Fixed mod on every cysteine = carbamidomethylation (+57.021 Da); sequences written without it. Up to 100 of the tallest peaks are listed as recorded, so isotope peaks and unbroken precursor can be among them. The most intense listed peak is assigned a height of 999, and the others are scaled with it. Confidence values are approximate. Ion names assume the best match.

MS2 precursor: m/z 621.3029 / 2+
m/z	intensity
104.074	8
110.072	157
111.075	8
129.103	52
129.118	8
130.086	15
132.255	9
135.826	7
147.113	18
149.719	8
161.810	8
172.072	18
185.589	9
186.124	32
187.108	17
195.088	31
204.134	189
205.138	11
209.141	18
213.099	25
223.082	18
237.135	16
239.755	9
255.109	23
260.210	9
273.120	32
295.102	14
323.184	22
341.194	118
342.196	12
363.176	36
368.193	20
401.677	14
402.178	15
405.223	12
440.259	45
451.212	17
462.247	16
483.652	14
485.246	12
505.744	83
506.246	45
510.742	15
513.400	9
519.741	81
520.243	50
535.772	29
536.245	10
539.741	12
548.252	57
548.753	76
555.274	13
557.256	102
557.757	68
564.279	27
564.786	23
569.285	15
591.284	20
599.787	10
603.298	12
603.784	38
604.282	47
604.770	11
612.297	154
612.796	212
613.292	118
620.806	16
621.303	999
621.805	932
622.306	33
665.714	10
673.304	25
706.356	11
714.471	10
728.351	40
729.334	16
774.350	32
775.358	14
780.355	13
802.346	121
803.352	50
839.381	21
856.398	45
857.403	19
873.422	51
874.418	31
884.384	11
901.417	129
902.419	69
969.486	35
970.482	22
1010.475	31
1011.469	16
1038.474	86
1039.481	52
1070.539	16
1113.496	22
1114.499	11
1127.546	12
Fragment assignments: y1 = 147.113; y2 = 204.134; y3 = 341.194; y4 = 440.259; y5 = 591.284; y6 = 728.351; y7 = 856.398; y8 = 969.486; y8++ = 485.246; y9 = 1070.539; y9++ = 535.772; y10 = 1127.546; y10++ = 564.279; b2 = 172.072; b3 = 273.120; b7 = 802.346; b7++ = 401.677; b8 = 901.417; b8++ = 451.212; b9 = 1038.474; b9++ = 519.741; b10++ = 548.252; y1-H2O = 129.103; y1-NH3 = 130.086; y2-H2O = 186.124; y2-NH3 = 187.108; y3-H2O = 323.184; y7-NH3 = 839.381; y10-H2O++ = 555.274; b3-H2O = 255.109; b4-H2O = 368.193; b8-NH3 = 884.384; b9-H2O++ = 510.742; b10-NH3++ = 539.741; a7 = 774.350; a8 = 873.422; a9 = 1010.475; prec-H2O++ = 612.297; prec-NH3++ = 612.796; prec++ = 621.303; int HG = 195.088; int VH-CO = 209.141; int VH = 237.135; immonium H = 110.072; immonium H M+1 = 111.075; y2 M+1 = 205.138; y3 M+1 = 342.196; b7++ M+1 = 402.178; b9++ M+1 = 520.243; b10++ M+1 = 548.753; y10++ M+1 = 564.786; prec-NH3++ M+1 = 613.292; prec++ M+1 = 621.805; prec++ M+2 = 622.306; a7 M+1 = 775.358; b7 M+1 = 803.352; y7 M+1 = 857.403; a8 M+1 = 874.418; b8 M+1 = 902.419; y8 M+1 = 970.482; b9 M+1 = 1039.481
Sequence: NGTLQHEVHGK with a sodium ion in place of a proton (+21.982 Da) (unlocalised)
How sure: 90%
Protein: Small ribosomal subunit protein uS5 (rpsE, Q2SU44)
Position in protein: 84-94
Organism: Burkholderia thailandensis
Neutral mass: 1240.591 Da

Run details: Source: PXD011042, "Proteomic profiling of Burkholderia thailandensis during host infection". Organisms in this study: Homo sapiens and Burkholderia thailandensis. Recorded for this sample: extract: total lysate (input); fraction: gel band 9. For digestion, trypsin was used. Mass spectrometer: Q Exactive.